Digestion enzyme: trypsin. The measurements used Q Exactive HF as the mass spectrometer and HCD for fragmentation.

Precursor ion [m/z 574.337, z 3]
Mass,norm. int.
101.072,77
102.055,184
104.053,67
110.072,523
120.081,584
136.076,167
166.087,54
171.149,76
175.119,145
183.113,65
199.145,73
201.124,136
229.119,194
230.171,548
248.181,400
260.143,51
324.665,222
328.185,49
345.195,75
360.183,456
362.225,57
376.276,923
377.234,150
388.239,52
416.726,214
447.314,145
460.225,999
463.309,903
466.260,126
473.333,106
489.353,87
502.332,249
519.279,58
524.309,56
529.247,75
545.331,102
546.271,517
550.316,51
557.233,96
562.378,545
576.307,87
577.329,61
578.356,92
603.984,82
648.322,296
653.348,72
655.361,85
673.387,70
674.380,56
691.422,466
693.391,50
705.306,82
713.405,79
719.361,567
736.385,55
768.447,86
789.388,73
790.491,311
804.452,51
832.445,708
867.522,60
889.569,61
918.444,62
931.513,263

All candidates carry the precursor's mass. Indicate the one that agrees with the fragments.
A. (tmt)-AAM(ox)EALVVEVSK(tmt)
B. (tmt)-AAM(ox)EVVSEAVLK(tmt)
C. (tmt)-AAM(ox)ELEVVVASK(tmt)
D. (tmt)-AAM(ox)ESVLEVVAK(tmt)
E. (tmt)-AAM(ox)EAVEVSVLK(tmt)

A, sequence (tmt)-AAM(ox)EALVVEVSK(tmt). Ion matches (b and y): 10 for A, 4 for B, 4 for C, 4 for D and 5 for E.

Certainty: high, 99%
Annotated peaks:
376.28: y1+
463.31: y2+
832.45: b6+
719.36: b5+
230.17: whole tag
562.38: y3+
691.42: y4+
790.49: y5+
648.32: b4+
931.51: b7+
102.06: imm(E)
768.45: b6-CH4SO+
655.36: b5-CH4SO+
104.05: imm(M)
867.52: b7-CH4SO+
519.28: b3+
804.45: a6+
328.19: int. VVE